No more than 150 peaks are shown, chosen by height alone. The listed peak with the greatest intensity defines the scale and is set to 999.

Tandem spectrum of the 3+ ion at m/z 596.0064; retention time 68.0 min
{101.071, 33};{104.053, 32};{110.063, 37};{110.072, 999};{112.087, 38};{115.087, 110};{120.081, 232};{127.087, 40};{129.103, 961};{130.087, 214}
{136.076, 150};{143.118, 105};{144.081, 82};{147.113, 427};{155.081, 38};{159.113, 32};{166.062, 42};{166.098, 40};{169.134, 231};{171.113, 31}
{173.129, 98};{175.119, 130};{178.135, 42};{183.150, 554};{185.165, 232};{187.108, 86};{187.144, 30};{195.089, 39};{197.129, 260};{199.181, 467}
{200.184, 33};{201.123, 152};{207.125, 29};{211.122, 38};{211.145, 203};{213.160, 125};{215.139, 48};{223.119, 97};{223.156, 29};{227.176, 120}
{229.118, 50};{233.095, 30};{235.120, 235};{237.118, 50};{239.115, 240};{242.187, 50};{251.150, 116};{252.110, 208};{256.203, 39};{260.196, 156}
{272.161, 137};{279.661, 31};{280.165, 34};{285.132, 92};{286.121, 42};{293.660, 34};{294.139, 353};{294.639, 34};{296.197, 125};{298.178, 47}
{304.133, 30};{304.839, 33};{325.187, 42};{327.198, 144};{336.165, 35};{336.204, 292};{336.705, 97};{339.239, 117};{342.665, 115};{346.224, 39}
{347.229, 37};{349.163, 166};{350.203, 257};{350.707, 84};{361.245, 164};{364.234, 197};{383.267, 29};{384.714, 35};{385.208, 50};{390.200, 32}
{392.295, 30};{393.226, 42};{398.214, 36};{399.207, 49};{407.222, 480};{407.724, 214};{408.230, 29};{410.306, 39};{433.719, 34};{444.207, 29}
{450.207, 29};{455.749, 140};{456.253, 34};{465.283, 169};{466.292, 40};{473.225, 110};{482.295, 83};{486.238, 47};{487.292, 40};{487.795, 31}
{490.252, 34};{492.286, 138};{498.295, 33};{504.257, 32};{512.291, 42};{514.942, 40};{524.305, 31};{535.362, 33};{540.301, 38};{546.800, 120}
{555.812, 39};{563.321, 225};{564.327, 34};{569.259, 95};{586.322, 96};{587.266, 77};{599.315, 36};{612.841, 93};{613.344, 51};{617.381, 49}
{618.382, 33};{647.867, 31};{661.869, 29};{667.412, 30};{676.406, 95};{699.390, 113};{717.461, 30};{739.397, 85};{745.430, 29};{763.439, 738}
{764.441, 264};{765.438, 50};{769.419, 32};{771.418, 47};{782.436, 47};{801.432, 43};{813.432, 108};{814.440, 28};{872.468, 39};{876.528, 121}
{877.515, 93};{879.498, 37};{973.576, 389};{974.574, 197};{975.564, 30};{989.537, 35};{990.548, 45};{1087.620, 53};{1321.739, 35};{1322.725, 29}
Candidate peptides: {"LLHTPHNPISLAMTLK": "near certain, 99%"}
PTMs: none
Chemical formula: C81H136N22O21S
Explained intensity: 68%
Bond coverage: 14 of 15
Peak labels: [(104.053, "immonium M"), (110.072, "immonium H"), (129.103, "y(1)-H2O"), (130.087, "y(1)-NH3"), (147.113, "y(1)"), (173.129, "IS-CO internal"), (183.150, "PI-CO internal"), (187.144, "TL-CO internal"), (197.129, "TL-H2O internal"), (199.181, "a(2)"), (200.184, "a(2) iso1"), (201.123, "IS internal"), (207.125, "PH-CO internal"), (211.145, "PI internal"), (215.139, "TL internal"), (223.156, "LH-CO internal"), (227.176, "b(2)"), (233.095, "MT internal"), (235.120, "PH internal"), (239.115, "HT internal"), (242.187, "y(2)-H2O"), (251.150, "LH internal"), (252.110, "HN internal"), (260.196, "y(2)"), (272.161, "SLA internal"), (280.165, "PIS-H2O internal"), (286.121, "AMT-H2O internal"), (298.178, "PIS internal"), (304.133, "AMT internal"), (325.187, "NPI internal"), (336.165, "HTP internal"), (346.224, "b(3)-H2O"), (349.163, "PHN internal"), (350.203, "b(6)++"), (350.707, "b(6)++ iso1"), (361.245, "y(3)"), (364.234, "b(3)"), (398.214, "b(7)-H2O++"), (407.222, "b(7)++"), (407.724, "b(7)++ iso1"), (450.207, "TPHN internal"), (455.749, "b(8)++"), (456.253, "b(8)++ iso1"), (465.283, "b(4)"), (473.225, "HTPH internal"), (482.295, "PISLA internal"), (487.292, "y(9)++"), (487.795, "y(9)++ iso1"), (492.286, "y(4)"), (512.291, "b(9)++"), (546.800, "b(10)-H2O++"), (555.812, "b(10)++"), (563.321, "y(5)"), (564.327, "y(5) iso1"), (612.841, "y(11)++"), (613.344, "y(11)++ iso1"), (647.867, "b(12)++"), (676.406, "y(6)"), (699.390, "b(6)"), (745.430, "y(7)-H2O"), (763.439, "y(7)"), (764.441, "y(7) iso1"), (765.438, "y(7) iso2"), (771.418, "y(14)-H2O++"), (813.432, "b(7)"), (814.440, "b(7) iso1"), (876.528, "y(8)"), (973.576, "y(9)"), (974.574, "y(9) iso1"), (1087.620, "y(10)"), (1321.739, "y(12)")]

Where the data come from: The sample material stems from Homo sapiens. The peptides result from digestion with trypsin. Precursors were fragmented using HCD.